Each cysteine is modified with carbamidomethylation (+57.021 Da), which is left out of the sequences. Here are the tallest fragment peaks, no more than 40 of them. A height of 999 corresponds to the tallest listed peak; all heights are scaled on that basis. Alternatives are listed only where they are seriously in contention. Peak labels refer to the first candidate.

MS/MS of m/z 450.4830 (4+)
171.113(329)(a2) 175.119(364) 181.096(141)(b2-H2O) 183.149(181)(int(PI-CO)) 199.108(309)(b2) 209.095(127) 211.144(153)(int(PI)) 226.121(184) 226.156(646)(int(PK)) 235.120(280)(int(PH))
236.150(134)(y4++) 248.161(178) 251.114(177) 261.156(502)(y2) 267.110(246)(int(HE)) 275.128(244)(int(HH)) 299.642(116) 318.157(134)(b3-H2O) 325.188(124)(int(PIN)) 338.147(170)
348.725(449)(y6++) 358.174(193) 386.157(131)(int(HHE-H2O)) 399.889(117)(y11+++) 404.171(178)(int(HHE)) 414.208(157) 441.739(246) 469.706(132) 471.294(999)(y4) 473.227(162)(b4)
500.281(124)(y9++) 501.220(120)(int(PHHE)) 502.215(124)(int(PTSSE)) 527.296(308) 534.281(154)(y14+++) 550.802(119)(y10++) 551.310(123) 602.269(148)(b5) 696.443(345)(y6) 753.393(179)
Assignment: TPHHEPTSSEPKPINK
Reliability: 99%
Formula: C78H123N23O26
Calculated monoisotopic mass: 1797.9010 Da
Matched intensity: 71%
Bonds covered: 8 of 15
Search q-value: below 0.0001
Order taken from the database: T1-P2, S8-E10, P11-K12, P13-I14, N15-K16

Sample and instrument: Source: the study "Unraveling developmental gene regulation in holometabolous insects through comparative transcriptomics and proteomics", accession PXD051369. Taxonomy: Bombyx mori. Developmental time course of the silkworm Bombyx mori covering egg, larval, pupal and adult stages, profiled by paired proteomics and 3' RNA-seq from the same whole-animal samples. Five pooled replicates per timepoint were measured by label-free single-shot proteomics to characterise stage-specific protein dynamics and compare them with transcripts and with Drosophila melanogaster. Enzyme used for proteolysis: trypsin. Precursors were fragmented using HCD; instrument: Orbitrap Exploris 480.